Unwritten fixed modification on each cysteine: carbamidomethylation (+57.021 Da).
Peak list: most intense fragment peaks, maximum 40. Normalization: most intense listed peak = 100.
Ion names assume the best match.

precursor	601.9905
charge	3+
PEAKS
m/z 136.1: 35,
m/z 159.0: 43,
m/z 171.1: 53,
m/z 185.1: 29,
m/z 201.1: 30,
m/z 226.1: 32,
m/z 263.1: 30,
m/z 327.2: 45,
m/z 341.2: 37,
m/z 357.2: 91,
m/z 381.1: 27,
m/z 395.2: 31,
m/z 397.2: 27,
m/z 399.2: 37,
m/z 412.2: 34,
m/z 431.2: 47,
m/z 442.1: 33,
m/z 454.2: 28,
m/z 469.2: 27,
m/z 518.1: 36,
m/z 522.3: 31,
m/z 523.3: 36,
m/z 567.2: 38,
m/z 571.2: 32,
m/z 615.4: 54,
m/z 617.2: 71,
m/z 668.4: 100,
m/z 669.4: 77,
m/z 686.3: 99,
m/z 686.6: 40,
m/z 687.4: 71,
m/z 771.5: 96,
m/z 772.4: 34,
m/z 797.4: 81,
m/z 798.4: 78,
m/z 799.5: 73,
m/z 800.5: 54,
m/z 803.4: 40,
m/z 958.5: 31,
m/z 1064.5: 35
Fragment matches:
| m/z | ion |
|---|---|
| 136.1 | Y immonium |
| 185.1 | a2 |
| 357.2 | y3 |
| 381.1 | b4-18 |
| 399.2 | b4 |
| 454.2 | y4-18 |
| 571.2 | y5 |
| 617.2 | b12(2+) |
| 668.4 | y6 |
Candidate sequences:
- VISVDAYVSAMPVDPLK	0.90
Theoretical neutral mass: 1802.9488 Da
Matched intensity: 23%
Protein: Phytoene dehydrogenase (Tery_4011, Q10XJ3)
Species: Trichodesmium erythraeum

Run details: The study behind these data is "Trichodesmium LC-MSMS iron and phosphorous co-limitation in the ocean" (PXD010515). The biological source of the sample is Trichodesmium erythraeum IMS101. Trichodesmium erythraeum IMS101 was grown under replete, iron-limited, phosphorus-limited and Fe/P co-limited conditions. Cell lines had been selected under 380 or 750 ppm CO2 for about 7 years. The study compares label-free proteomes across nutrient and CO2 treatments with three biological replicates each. Sample conditions: strain: IMS101. Proteins were digested with trypsin. Tandem mass spectra were obtained on Orbitrap Fusion. Low-resolution MS/MS; allow 0.5 m/z on fragment masses.